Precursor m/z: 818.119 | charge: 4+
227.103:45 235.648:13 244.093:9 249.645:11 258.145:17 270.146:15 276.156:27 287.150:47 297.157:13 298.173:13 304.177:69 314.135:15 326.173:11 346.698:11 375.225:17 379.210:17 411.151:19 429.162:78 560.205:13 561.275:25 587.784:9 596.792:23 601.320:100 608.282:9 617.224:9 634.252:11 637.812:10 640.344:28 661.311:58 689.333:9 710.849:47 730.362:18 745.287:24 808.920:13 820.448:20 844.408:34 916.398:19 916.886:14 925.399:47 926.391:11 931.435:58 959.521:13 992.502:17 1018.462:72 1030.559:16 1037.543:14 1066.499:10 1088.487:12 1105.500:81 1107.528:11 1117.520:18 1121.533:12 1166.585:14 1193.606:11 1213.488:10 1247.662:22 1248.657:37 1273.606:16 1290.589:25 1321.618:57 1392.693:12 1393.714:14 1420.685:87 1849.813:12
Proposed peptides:
  FRPPPPQGDEAEVPESDMGQSSSNEPEVEK - very high, 99%
Chemical formula: C137H209N37O54S | Calculated mass: 3268.4466 Da | Bond coverage: 19 of 29 | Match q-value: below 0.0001 | Protein match: Hsp70-Hsp90 organizing protein 1 (HOP1, Q9LNB6) | Organism: Arabidopsis thaliana | Precursor neutral mass: 3268.447 Da
Assigned peaks:
- 227.103: internal-PE
- 244.093: internal-NE
- 249.645: b4²⁺
- 258.145: y2-H2O
- 276.156: y2
- 287.150: b2-NH3
- 298.173: b5²⁺
- 304.177: b2
- 314.135: internal-PES
- 326.173: internal-EVP
- 346.698: b6²⁺
- 375.225: y3
- 429.162: internal-PESD
- 560.205: internal-PESDM
- 561.275: b10²⁺
- 587.784: b11-H2O²⁺
- 596.792: b11²⁺
- 601.320: y5
- 608.282: y11-H2O²⁺
- 617.224: internal-PESDMG
- 661.311: b12²⁺
- 710.849: b13²⁺
- 730.362: y6
- 820.448: b7
- 844.408: y7
- 916.886: y17-NH3²⁺
- 925.399: y17²⁺
- 931.435: y8
- 992.502: b9
- 1018.462: y9
- 1088.487: y10-NH3
- 1105.500: y10
- 1121.533: b10
- 1290.589: y12
- 1321.618: b12
- 1392.693: a13
- 1420.685: b13

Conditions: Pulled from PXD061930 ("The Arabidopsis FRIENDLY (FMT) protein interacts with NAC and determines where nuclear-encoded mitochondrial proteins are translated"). The specimen is from Arabidopsis thaliana. Protein digestion was performed with trypsin. Recorded on Q Exactive Plus.